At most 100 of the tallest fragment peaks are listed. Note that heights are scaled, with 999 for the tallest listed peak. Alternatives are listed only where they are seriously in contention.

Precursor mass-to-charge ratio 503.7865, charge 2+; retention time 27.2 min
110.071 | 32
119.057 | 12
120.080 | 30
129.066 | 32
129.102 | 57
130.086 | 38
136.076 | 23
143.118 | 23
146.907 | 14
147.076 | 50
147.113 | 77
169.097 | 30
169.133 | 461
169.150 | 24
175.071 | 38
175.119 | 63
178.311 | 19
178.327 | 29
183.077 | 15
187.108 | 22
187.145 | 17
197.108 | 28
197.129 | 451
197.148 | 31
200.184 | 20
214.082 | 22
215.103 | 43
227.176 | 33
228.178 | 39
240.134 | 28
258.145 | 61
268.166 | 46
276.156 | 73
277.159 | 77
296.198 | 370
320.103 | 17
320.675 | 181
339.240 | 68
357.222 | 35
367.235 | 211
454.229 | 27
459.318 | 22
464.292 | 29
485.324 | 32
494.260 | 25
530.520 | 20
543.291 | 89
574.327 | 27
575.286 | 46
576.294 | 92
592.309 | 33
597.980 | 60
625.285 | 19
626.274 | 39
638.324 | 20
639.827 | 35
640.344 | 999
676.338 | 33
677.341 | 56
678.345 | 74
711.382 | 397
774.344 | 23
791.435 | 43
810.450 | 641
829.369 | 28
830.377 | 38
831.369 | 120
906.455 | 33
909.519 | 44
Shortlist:
1) PVVAPPPSSR | almost certain
PTMs: none | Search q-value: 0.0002 | Neutral mass: 1005.558 Da
Interpreted peaks: {"internal-SS-CO": 147.076, "internal-AP": 169.097, "a2": 169.133, "internal-SS": 175.071, "y1": 175.119, "b2": 197.129, "internal-VAP": 268.166, "b3": 296.198, "y6^2+": 320.675, "a4": 339.240, "b4": 367.235, "b5": 464.292, "y5": 543.291, "y6": 640.344, "y7": 711.382, "y8": 810.450, "y9": 909.519}

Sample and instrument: The study covers Yarrowia lipolytica and Rhodotorula toruloides. Sample details: strain: IFO0880; material: cells; method: label-free data-dependent acquisition, Orbitrap Fusion Lumos. Protease used: trypsin. The peptide ions were fragmented by HCD.